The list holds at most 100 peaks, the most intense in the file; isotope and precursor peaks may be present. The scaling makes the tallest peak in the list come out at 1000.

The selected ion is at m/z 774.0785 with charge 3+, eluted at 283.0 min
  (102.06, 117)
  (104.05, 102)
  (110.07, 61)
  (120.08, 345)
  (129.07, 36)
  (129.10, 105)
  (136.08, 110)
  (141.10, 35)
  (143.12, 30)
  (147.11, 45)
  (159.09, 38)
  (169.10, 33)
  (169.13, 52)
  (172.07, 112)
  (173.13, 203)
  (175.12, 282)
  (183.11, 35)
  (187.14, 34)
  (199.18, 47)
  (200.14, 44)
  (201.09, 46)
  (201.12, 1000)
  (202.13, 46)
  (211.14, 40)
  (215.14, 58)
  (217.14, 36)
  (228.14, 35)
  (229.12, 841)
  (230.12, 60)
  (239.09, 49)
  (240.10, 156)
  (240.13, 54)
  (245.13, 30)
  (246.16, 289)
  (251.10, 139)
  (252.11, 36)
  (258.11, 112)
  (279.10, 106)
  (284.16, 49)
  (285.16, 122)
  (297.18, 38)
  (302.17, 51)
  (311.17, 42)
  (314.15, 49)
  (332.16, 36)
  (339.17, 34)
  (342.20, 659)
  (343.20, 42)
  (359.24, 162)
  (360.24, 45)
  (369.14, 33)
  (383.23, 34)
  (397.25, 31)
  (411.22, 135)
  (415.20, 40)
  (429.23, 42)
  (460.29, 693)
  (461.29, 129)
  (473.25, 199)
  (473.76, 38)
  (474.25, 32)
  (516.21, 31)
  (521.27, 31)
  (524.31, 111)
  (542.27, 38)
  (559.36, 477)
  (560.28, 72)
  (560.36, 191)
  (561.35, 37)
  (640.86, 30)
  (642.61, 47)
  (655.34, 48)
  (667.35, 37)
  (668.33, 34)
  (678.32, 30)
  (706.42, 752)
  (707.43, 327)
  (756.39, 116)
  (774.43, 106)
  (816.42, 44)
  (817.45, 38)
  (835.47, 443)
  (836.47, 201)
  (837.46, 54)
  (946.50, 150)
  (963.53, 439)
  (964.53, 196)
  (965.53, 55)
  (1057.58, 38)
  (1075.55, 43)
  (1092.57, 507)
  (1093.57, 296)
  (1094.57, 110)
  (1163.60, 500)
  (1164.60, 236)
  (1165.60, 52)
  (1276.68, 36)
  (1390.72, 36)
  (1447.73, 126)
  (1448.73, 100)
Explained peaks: y1+ at 175.12, y2+ at 246.16, y3+ at 359.24, y4+ at 460.29, y5+ at 559.36, y6+ at 706.42, y7+ at 835.47, y8+ at 963.53, y9+ at 1092.57, y10+ at 1163.60, y11+ at 1276.68, y12+ at 1390.72, b2+ at 229.12, b3+ at 342.20, b4+ at 473.25, b5+ at 560.28, y7-H2O+ at 817.45, y8-NH3+ at 946.50, y9-NH3+ at 1075.55, b5-H2O+ at 542.27, b6-H2O+ at 655.34, b7-H2O+ at 756.39, a2+ at 201.12, GN internal at 172.07, LT-CO internal at 187.14, NL-CO internal at 200.14, AE internal at 201.09, LT internal at 215.14, LM-CO internal at 217.14, NL internal at 228.14, EQ-H2O internal at 240.10, LM internal at 245.13, EQ internal at 258.11, SLT-H2O internal at 284.16, GNL internal at 285.16, SLT internal at 302.17, LMS-H2O internal at 314.15, LMS internal at 332.16, imm(E) at 102.06, imm(M) at 104.05, imm(F) at 120.08, a2+ 13C at 202.13, b2+ 13C at 230.12, b3+ 13C at 343.20, y3+ 13C at 360.24, y4+ 13C at 461.29, b4+ 13C at 474.25, y5+ 13C at 560.36, y6+ 13C at 707.43, y7+ 13C at 836.47, y8+ 13C at 964.53, y8+ 13C2 at 965.53, y9+ 13C at 1093.57, y9+ 13C2 at 1094.57, y10+ 13C at 1164.60, y10+ 13C2 at 1165.60
Peptide call: DILMSLTVGNLAEQEFVTIAR
Confidence: 0.99
Mods: none
Chemical formula: C102H170N26O33S
Precursor error: -0.3 ppm
Backbone bonds with an ion: 16 of 20
Source protein: EF-hand domain-containing family member C2 (EFHC2, Q5JST6)
Protein positions: 585-605
Species: Homo sapiens
Neutral mass: 2319.214 Da

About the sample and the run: Derived from Homo sapiens. Experimental condition: material: ejaculated spermatozoa. The proteins were cleaved with trypsin. Fragmentation mode: HCD.